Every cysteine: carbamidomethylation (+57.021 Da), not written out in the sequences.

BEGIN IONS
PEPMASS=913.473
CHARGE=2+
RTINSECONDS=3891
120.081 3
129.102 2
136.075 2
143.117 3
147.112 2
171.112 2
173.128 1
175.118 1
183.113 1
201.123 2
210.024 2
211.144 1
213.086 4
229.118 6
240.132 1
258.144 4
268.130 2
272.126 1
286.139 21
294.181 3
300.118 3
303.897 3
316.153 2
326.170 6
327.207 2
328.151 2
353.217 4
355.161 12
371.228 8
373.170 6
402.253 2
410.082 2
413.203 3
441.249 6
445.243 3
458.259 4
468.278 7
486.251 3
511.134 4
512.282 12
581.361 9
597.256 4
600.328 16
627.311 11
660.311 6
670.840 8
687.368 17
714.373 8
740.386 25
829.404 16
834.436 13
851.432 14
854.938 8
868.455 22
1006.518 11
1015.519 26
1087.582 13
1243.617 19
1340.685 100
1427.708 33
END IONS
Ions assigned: y1 = 147.11, y2 = 294.18, y3 = 441.25, y4 = 512.28, y5 = 627.31, y6 = 740.39, y7 = 868.46, y8 = 1015.52, y10 = 1243.62, y11 = 1340.69, y11^2 = 670.84, y12 = 1427.71, y12^2 = 714.37, b2 = 229.12, b3 = 286.14, b5 = 486.25, y1-H2O = 129.10, y7-NH3 = 851.43, b3-H2O = 268.13, a2 = 201.12, a3 = 258.14, a5 = 458.26, GL-CO internal = 143.12, GL internal = 171.11, PD internal = 213.09, SPD internal = 300.12, PDL internal = 326.17, DGLS internal = 373.17, LSPD internal = 413.20, imm. F = 120.08
Putative peptide: LDGLSPDLFQLDAFFK - firm
Modified residues: none
Chemical formula: C87H128N18O25
Calculated mass: 1824.9298 Da
Bond coverage: 13 of 15
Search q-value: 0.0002
Source protein: Kinesin motor domain-containing protein (PPAR00522_LOCUS4121, A0A7S0Y9G8)
Observed mass: 1824.931 Da
Stretches of unproven order: L1-D2, D7-L8

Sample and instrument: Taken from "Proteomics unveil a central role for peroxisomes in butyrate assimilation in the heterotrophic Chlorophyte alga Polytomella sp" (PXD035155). Organism(s): Polytomella sp. SAG 198.80. The sample: strain: SAG 198.80; material: cells; medium: HAP medium with acetate (1 gC/L); time: exponential growth phase. The proteins had been digested by trypsin. Source instrument: Q Exactive HF.